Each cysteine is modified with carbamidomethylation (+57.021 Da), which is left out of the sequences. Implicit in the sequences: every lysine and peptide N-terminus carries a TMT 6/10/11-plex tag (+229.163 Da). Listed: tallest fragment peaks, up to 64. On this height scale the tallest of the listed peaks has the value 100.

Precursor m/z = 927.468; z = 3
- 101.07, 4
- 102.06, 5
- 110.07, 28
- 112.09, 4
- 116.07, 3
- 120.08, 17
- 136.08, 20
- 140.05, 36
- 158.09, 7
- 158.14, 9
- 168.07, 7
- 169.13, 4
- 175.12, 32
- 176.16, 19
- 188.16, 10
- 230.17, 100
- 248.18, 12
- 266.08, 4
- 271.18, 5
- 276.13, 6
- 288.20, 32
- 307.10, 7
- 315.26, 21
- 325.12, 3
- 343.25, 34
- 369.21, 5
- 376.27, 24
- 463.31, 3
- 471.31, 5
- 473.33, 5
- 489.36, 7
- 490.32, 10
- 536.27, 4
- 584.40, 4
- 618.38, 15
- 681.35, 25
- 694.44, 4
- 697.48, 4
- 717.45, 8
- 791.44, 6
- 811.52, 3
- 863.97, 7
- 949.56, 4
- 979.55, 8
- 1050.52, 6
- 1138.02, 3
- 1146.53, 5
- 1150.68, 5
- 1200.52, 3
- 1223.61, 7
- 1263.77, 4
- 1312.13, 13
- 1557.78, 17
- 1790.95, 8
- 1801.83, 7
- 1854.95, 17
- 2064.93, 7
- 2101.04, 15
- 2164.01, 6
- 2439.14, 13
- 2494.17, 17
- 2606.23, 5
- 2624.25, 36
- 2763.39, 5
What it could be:
1. IFQVFDEDKSGEMDTYELR (prob. 99%)
Mods: only the fixed ones; Molecular formula: C118[13C]8H192N26[15N]2O40S; Theoretical neutral mass: 2779.3780 Da; Share of listed intensity explained: 50%; Backbone bonds with an ion: 10 of 18; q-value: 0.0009; Source protein: Uncharacterized protein (NEMVEDRAFT_v1g243450, A7S7W7); Order not shown by the fragments: F5-D6, E7-D8, S10-D14, T15-E17
Assignments: {"101.07": "imm. Q", "102.06": "imm. E", "112.09": "imm. R-NH3", "120.08": "imm. F", "136.08": "imm. Y", "158.09": "y1-NH3", "175.12": "y1", "230.17": "intact tag", "271.18": "y2-NH3", "288.20": "y2", "315.26": "a1", "343.25": "b1", "490.32": "b2", "618.38": "b3", "681.35": "y5", "717.45": "b4", "979.55": "b6", "1050.52": "b14 2+", "1200.52": "y10", "1223.61": "b8", "1557.78": "y11", "1801.83": "y13"}

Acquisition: organism=Nematostella vectensis. Recorded for this sample: material: decellularized mesoglea (extracellular matrix). The sample was digested using trypsin. Instrument for these spectra: Q Exactive.